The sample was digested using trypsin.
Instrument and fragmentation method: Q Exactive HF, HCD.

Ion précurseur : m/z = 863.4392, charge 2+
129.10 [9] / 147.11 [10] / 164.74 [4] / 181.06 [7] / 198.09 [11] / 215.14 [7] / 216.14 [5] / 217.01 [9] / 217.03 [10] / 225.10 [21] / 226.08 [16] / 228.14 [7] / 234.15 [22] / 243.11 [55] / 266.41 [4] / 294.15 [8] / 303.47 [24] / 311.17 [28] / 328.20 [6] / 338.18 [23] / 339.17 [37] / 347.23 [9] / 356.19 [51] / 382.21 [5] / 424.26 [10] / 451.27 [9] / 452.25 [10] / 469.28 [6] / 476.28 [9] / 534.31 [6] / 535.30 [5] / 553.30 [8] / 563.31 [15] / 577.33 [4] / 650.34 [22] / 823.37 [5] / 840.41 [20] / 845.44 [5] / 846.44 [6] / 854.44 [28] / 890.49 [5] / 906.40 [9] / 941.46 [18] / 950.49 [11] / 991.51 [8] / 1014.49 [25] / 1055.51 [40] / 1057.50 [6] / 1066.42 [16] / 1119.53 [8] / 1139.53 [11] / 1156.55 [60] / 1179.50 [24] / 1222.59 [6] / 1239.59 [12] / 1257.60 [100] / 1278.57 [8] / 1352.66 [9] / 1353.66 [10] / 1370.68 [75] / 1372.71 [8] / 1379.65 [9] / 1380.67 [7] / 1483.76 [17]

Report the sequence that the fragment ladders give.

Neutral precursor mass: 1724.864 Da, from m/z 863.4392 at charge 2+.

y ladder from the C-terminus, baseline water + proton = 19.018:
y1 147.11: +128.09 = K
y2 234.15: +87.04 = S
y3 347.23: +113.08 = L/I
y4 476.28: +129.05 = E
y5 563.31: +87.03 = S
y6 650.34: +87.03 = S
y7 840.41: +190.07 = W(+3.99)
y8 941.46: +101.05 = T
y9 1055.51: +114.05 = N
y10 1156.55: +101.04 = T
y11 1257.60: +101.05 = T
y12 1370.68: +113.08 = L/I
y13 1483.76: +113.08 = L/I
Gap from the last y ion to MH+: 242.11 = maybe E + L/I, or N + Q; order not shown

Beginning at a proton (1.007), read the b ions from the N-terminus:
b2 243.11: +242.10 = maybe N + Q; order not shown
b3 356.19: +113.08 = L/I
b4 469.28: +113.09 = L/I
b? 1379.65: +910.37 = a gap of unknown composition
Between the last b ion and the whole peptide (MH+ - H2O): 328.21 = a gap of unknown composition

Combined: <gap 242.10>LLTTNTW[+3.9949]SSELSK. These steps give only the mass of each gap. Leu and Ile weigh the same, so both are written L.

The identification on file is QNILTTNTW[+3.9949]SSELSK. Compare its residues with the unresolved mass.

242.10 Da is QN, whose residues add up to 242.102.
The whole peptide comes to 1724.858 Da, against 1724.864 measured.

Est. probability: 90%
Labelled peaks:
| m/z | ion |
|---|---|
| 129.10 | y1-18 |
| 147.11 | y1 |
| 215.14 | internal LT |
| 216.14 | y2-18 |
| 225.10 | b2-18 |
| 226.08 | b2-17 |
| 228.14 | internal NI |
| 234.15 | y2 |
| 243.11 | b2 |
| 328.20 | a3 |
| 338.18 | b3-18 |
| 339.17 | b3-17 |
| 347.23 | y3 |
| 356.19 | b3 |
| 451.27 | b4-18 |
| 452.25 | b4-17 |
| 469.28 | b4 |
| 476.28 | y4 |
| 553.30 | b5-17 |
| 563.31 | y5 |
| 650.34 | y6 |
| 823.37 | y7-17 |
| 840.41 | y7 |
| 854.44 | precursor-18^2+ |
| 941.46 | y8 |
| 1055.51 | y9 |
| 1139.53 | y10-17 |
| 1156.55 | y10 |
| 1239.59 | y11-18 |
| 1257.60 | y11 |
| 1352.66 | y12-18 |
| 1353.66 | y12-17 |
| 1370.68 | y12 |
| 1379.65 | b12 |
| 1483.76 | y13 |